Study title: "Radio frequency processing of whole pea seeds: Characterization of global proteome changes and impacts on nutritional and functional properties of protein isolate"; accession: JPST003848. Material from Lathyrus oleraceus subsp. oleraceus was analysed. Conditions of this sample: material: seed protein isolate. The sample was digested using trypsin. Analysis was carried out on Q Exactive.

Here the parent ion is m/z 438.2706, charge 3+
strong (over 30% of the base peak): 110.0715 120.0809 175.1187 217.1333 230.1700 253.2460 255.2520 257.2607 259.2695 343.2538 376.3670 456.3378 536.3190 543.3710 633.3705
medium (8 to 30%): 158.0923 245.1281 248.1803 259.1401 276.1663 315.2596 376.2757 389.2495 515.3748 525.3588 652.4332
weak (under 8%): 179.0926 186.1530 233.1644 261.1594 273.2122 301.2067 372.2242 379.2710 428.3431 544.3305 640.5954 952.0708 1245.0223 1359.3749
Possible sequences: {"(+229.16)-LLSHPFLTR": 0.99}
PTMs: a TMT 6/10/11-plex tag on the N-terminus | Elemental formula: C59[13C]4H102N15[15N]O14 | Theoretical neutral mass: 1311.7866 Da | Bonds covered: 8 of 8 | Order not fixed by the main ion series: none
Fragment matches:
175.1187  y1
276.1663  y2
389.2495  y3
536.3190  y4
633.3705  y5
343.2538  b1
456.3378  b2
543.3710  b3
158.0923  y1-NH3
259.1401  y2-NH3
372.2242  y3-NH3
525.3588  b3-H2O
315.2596  a1
428.3431  a2
515.3748  a3
217.1333  internal PF-CO
233.1644  internal FL-CO
245.1281  internal PF
261.1594  internal FL
110.0715  imm. H
120.0809  imm. F
230.1700  cleaved tag